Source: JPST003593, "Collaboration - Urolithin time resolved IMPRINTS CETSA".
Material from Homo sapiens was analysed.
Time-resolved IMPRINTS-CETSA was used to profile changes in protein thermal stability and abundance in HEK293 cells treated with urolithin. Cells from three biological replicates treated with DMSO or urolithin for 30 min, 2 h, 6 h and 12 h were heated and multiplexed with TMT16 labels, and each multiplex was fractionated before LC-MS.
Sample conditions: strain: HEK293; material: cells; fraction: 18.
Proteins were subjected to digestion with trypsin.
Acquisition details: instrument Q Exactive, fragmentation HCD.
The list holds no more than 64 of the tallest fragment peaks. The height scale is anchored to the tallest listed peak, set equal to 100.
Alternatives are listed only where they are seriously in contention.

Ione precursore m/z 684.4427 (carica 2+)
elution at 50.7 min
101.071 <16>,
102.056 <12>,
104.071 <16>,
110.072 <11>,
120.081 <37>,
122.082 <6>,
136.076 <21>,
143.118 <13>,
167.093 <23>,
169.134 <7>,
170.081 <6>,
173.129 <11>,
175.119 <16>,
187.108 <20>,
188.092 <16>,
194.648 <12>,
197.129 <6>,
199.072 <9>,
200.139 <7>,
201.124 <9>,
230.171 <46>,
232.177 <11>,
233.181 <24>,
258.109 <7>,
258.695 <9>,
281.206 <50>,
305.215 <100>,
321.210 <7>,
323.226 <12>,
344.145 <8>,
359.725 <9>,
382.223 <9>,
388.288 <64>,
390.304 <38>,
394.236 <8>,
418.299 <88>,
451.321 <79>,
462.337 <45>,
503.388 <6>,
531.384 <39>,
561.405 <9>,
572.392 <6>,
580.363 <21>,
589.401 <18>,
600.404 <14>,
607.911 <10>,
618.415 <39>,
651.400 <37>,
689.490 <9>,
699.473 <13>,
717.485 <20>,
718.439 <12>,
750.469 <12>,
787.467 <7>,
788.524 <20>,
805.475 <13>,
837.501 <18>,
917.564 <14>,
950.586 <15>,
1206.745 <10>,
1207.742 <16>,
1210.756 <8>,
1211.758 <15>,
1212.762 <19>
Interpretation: [TMTpro]-LLSVAEK[TMTpro]
Confidence: high, 99%
Modifications: a TMTpro tag on the N-terminus and a TMTpro tag on K7; Formula: C50[13C]14H112N10[15N]4O17; Calculated monoisotopic mass: 1366.8681 Da; Precursor error: +2.0 ppm; Share of listed intensity explained: 45%; Bonds covered: 6 of 6; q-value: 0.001; Neutral mass: 1366.871 Da
Peak assignments:
305.215: whole tag
418.299: b1
451.321: y1
531.384: b2
618.415: b3
390.304: a1
651.400: y3
580.363: y2
717.485: b4
788.524: b5
837.501: y5
950.586: y6
600.404: b3-H2O
917.564: b6
699.473: b4-H2O
102.056: imm. E
750.469: y4
689.490: a4
503.388: a2